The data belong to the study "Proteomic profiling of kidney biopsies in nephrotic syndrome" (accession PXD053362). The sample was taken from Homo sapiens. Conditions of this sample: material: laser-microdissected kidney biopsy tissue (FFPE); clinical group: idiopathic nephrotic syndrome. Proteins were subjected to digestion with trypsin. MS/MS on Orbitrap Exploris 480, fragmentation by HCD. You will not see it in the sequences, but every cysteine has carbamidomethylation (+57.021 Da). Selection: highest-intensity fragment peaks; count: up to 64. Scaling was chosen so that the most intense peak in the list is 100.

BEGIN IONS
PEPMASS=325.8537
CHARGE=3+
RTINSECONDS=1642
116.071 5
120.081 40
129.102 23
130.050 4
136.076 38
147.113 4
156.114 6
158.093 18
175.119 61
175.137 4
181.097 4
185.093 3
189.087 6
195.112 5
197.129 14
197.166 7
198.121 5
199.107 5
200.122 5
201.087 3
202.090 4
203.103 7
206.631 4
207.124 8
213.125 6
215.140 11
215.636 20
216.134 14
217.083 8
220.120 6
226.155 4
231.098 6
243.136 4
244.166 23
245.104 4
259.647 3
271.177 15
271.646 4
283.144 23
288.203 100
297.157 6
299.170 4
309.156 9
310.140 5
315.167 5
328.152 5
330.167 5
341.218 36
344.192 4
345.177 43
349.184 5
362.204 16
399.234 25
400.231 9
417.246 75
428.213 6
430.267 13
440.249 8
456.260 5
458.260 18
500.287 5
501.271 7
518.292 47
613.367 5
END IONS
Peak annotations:
y1-NH3: 158.093
y1: 175.119
int SE-CO: 189.087
int IT-H2O: 197.129
b2-H2O: 198.121
b2-NH3: 199.107
y3-H2O^2: 200.122
int TE-CO: 203.103
int IT: 215.140
b2: 216.134
int SE: 217.083
int TE: 231.098
int EI: 243.136
y4^2: 259.647
y2-NH3: 271.177
b5-NH3^2: 271.646
y2: 288.203
b3-NH3: 328.152
int SEI: 330.167
b3: 345.177
y3-H2O: 399.234
y3: 417.246
a4: 430.267
b4-H2O: 440.249
b4: 458.260
y4-H2O: 500.287
y4-NH3: 501.271
y4: 518.292
y5-H2O: 613.367
Best candidate: KSEITELR [99%]
Mods: none | Monoisotopic mass: 974.5397 Da | Precursor error: -0.4 ppm | Explained intensity: 60% | Neutral mass: 974.539 Da | Termini: one end was not made by the enzyme | Residues whose order the peaks leave open: K1-S2